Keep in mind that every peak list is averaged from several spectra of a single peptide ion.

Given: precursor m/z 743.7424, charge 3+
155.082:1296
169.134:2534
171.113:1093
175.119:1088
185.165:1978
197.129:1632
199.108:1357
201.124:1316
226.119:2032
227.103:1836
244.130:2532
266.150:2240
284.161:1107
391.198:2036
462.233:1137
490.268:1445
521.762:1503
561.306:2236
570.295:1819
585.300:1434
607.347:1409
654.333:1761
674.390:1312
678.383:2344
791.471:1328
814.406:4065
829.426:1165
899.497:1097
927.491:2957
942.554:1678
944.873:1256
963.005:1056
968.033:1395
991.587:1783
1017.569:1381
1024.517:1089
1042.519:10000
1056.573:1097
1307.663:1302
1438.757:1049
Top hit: VDVRDATGIDPVSLIAFDKVV
Reliability: 99%
Modified residues: none
Elemental formula: C100H165N25O32
Calculated mass: 2228.2052 Da
Protein's organism: Escherichia coli
Residues the ladder does not order: V1-D5, A6-G8, S13-L14, F17-V20
Fragment ions: 1042.519 (b10), 814.406 (b8), 927.491 (b9), 169.134 (internal PV-CO), 244.130 (internal DK), 678.383 (y6), 266.150 (internal PVS-H2O), 391.198 (internal FDK), 570.295 (b11++), 991.587 (y9), 654.333 (b13-H2O++), 197.129 (internal PV), 521.762 (b10++), 490.268 (internal FDKV), 585.300 (b5), 607.347 (y5), 791.471 (y7), 201.124 (internal SL), 1307.663 (b13-H2O), 462.233 (internal AFDK), 284.161 (internal PVS), 899.497 (a9), 1056.573 (b20++), 171.113 (internal GI), 1024.517 (b10-H2O), 1438.757 (b14)

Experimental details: The sample comes from Escherichia coli. Ion dissociation was performed by HCD.